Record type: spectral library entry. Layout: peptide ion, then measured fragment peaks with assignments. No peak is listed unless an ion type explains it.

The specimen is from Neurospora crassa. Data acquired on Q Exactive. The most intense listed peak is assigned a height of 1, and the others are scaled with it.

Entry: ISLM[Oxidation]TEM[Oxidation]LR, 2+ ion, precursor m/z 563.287
m/z 102.056, Int. 0.15 [E immonium]
m/z 112.088, Int. 0.22 [R-NH3 immonium]
m/z 157.109, Int. 0.10 [y1-H2O]
m/z 158.093, Int. 0.24 [y1-NH3]
m/z 173.129, Int. 0.44 [a2]
m/z 175.119, Int. 0.94 [y1]
m/z 183.113, Int. 0.16 [b2-H2O]
m/z 201.124, Int. 0.30 [b2]
m/z 288.204, Int. 1.00 [y2]
m/z 925.456, Int. 0.24 [y7]
m/z 1012.488, Int. 0.26 [y8]
Posterior probability: 99%